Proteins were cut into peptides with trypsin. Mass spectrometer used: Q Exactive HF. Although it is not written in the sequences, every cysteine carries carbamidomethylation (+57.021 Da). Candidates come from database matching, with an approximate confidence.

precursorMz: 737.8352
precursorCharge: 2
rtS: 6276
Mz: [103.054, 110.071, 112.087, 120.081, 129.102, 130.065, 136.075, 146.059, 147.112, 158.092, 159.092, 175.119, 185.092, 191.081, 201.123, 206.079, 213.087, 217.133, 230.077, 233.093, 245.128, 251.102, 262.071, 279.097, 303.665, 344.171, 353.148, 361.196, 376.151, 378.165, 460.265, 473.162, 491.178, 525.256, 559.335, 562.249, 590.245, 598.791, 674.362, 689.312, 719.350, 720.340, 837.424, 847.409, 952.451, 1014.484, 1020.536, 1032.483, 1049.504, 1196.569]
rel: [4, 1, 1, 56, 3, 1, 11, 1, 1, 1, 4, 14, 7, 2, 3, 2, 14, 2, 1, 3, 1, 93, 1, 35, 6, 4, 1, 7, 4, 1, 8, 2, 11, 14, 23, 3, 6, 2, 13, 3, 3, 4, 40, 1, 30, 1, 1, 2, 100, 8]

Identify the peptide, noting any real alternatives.
  DYFPDYDVVWR (99%)

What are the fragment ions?
  112.087 immonium R-NH3
  120.081 immonium F
  136.075 immonium Y
  158.092 y1-NH3
  159.092 immonium W
  175.119 y1
  185.092 internal PD-CO
  213.087 internal PD
  217.133 internal FP-CO
  245.128 internal FP
  251.102 a2
  279.097 b2
  344.171 y2-NH3
  361.196 y2
  376.151 internal PDY
  378.165 internal YDV
  460.265 y3
  491.178 internal PDYD
  525.256 y8++
  559.335 y4
  590.245 internal PDYDV
  598.791 y9++
  674.362 y5
  689.312 internal PDYDVV
  837.424 y6
  952.451 y7
  1032.483 y8-NH3
  1049.504 y8
  1196.569 y9

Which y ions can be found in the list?
y1, y2, y3, y4, y5, y6, y7, y8 and y9.

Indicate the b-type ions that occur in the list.
b2.

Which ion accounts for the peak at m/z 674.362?
m/z 674.362 corresponds to y5, i.e. the last 5 residues (DVVWR), charge 1+.